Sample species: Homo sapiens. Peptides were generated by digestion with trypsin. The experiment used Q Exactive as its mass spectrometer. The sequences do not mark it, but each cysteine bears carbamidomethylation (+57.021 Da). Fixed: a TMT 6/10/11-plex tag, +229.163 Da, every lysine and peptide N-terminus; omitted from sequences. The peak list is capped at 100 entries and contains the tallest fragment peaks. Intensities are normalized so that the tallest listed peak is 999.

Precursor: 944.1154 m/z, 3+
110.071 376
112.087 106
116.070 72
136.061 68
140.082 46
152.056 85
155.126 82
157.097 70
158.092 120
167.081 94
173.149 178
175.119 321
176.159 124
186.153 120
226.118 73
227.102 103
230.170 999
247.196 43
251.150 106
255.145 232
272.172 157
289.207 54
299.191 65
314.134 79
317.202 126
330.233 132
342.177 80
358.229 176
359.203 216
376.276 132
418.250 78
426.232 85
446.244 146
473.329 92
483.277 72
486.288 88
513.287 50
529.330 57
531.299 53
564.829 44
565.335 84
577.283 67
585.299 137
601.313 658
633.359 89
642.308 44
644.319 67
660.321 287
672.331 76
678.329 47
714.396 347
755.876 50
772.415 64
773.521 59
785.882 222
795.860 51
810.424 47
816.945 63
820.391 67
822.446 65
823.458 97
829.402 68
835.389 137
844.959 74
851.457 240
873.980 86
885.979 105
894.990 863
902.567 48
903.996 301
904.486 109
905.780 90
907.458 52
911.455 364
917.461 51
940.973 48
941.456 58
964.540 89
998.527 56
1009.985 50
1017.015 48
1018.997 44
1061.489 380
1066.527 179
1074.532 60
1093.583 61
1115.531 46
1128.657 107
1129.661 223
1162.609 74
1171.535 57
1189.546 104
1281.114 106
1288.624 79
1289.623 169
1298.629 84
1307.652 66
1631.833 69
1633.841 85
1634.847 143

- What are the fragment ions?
  m/z 175.119: y1 +R
m/z 272.172: y2 +P
m/z 359.203: y3 +S
m/z 585.299: y5 +PE
m/z 672.331: y6 +S
m/z 835.389: y7 +Y
m/z 1061.489: y9 +PE
m/z 1189.546: y10 +Q
m/z 785.882: y13^2+ +PQR
m/z 358.229: b1 +Q
m/z 486.288: b2 +Q
m/z 601.313: b3 +D
m/z 714.396: b4 +L
m/z 851.457: b5 +H
m/z 426.232: b5^2+
m/z 964.540: b6 +L
m/z 1093.583: b7 +E
m/z 158.092: y1-17
m/z 255.145: y2-17
m/z 342.177: y3-17
m/z 1171.535: y10-18
m/z 820.391: y14-98^2+
m/z 941.456: y16-98^2+
m/z 1009.985: y17-98^2+
m/z 1066.527: y18-98^2+
m/z 1162.609: b8-98
m/z 772.415: b11-98^2+
m/z 1074.532: b16-98^2+
m/z 330.233: a1
m/z 823.458: a5
m/z 911.455: parent-98^3+
m/z 226.118: int PQ
m/z 227.102: int PE
m/z 251.150: int LH
m/z 314.134: int SPE
m/z 110.071: Imm-H
m/z 112.087: Imm-R-17
m/z 230.170: whole tag

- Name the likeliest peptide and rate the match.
  1) QQDLHLES[Phospho]PQRQPEYSPESPR (prob. 99%)

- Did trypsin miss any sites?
  Missed cleavage count: 1; located after R11.

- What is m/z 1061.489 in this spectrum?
  The signal at m/z 1061.489 is annotated y9: the last 9 residues (PEYSPESPR), charge 1+.

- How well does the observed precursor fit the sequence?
  A theoretical m/z of 944.1168 puts the error at -1.5 ppm.